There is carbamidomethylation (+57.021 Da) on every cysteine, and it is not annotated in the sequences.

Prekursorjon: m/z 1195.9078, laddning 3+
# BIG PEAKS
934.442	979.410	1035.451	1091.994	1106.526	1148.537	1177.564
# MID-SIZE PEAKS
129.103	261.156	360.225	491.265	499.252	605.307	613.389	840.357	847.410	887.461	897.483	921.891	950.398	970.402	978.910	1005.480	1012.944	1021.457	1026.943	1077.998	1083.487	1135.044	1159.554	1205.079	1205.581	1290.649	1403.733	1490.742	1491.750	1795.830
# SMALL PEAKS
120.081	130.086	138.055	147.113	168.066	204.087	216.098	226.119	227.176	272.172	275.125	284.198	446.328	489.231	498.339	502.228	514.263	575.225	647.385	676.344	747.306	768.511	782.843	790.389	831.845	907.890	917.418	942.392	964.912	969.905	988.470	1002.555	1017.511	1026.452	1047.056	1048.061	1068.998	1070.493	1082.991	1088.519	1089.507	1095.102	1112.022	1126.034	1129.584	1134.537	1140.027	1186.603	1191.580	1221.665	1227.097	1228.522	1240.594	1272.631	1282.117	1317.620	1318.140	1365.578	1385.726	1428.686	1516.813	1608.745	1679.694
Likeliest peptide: [+43.0058]-QFGLAQ[+0.9840]ECLHHAQDYGGLLLLATASGNANMVNK
Conf.: 75%
Other candidates: [+43.0058]-QFGLAQECLHHAQ[+0.9840]DYGGLLLLATASGNANMVNK (prob. 15%); [+43.0058]-Q[+0.9840]FGLAQECLHHAQDYGGLLLLATASGNANMVNK (prob. 5%)
The site of the modification is ambiguous.
Protein's organism: Homo sapiens
Interpreted peaks (best match): imm F at 120.081; y1-H2O at 129.103; y1-NH3 at 130.086; y1 at 147.113; internal-ASG at 216.098; internal-LL at 227.176; y2 at 261.156; internal-HH at 275.125; internal-GLL at 284.198; y3 at 360.225; y4 at 491.265; y5 at 605.307; y6 at 676.344; b13 2+ at 782.843; y7 at 790.389; b14-NH3 2+ at 831.845; b14 2+ at 840.357; y8 at 847.410; y9-NH3 at 917.418; b15 2+ at 921.891; y9 at 934.442; b16 2+ at 950.398; b17-H2O 2+ at 969.905; b17-NH3 2+ at 970.402; b17 2+ at 978.910; b17 2+ 13C at 979.410; y10-NH3 at 988.470; y10 at 1005.480; b18-H2O 2+ at 1026.452; b18-NH3 2+ at 1026.943; b18 2+ at 1035.451; b19-H2O 2+ at 1082.991; b19-NH3 2+ at 1083.487; y11-H2O at 1088.519; y11-NH3 at 1089.507; b19 2+ at 1091.994; y11 at 1106.526; b20-NH3 2+ at 1140.027; b20 2+ at 1148.537; y12-H2O at 1159.554; y12 at 1177.564; b21 2+ at 1205.079; b21 2+ 13C at 1205.581; b10 at 1228.522; b22 2+ at 1240.594; y13-H2O at 1272.631; b23-H2O 2+ at 1282.117; y13 at 1290.649; b24-H2O 2+ at 1317.620; b24-NH3 2+ at 1318.140; b11 at 1365.578; y14-H2O at 1385.726; y14 at 1403.733; y15 at 1516.813; b14 at 1679.694

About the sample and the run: Organism of origin: Homo sapiens. Conditions of this sample: material: bladder tissue; method: LC-MS/MS, Q Exactive HF. Fragmentation by HCD.